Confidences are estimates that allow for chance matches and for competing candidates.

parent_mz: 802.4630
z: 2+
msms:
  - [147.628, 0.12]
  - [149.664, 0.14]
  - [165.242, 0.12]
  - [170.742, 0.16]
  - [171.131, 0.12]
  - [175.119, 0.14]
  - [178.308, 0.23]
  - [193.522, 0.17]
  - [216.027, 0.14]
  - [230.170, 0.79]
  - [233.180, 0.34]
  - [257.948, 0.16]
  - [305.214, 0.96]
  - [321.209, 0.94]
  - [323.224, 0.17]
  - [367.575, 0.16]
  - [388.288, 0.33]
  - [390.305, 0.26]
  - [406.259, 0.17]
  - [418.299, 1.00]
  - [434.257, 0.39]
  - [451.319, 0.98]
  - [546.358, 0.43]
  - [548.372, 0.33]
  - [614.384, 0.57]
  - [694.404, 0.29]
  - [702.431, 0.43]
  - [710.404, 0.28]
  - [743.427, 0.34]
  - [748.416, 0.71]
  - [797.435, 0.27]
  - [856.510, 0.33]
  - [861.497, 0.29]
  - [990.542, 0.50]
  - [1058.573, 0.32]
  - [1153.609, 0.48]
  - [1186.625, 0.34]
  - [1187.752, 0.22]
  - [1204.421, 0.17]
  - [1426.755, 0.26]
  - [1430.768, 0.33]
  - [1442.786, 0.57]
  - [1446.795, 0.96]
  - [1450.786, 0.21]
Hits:
* (+304.21)-LQSDLEYK(+304.21) [firm]
Mods: a TMTpro tag on the N-terminus and a TMTpro tag on K8 | Molecular formula: C60[13C]14H120N12[15N]4O22 | Theoretical neutral mass: 1602.9114 Da | Error: +0.0 ppm | Bond coverage: 6 of 7 | Source protein: Nebulin-related-anchoring protein (Nrap, Q80XB4) | Residues: 851-858 | Measured neutral mass: 1602.911 Da
Peak identities:
intact tag 305.214
a1 390.305
b1 418.299
y1 451.319
b2 546.358
y2 614.384
y3 743.427
b4 748.416
y4 856.510
b5 861.497
b6 990.542
y6 1058.573
b7 1153.609
y7 1186.625

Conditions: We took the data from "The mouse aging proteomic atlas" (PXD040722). The biological material was derived from Mus musculus. The sample: strain: C57BL/6J; genotype: wild type; mixed in run: ages 6, 15, 24 and 30 months. The digestion used trypsin. Instrument of acquisition: Orbitrap Fusion Lumos.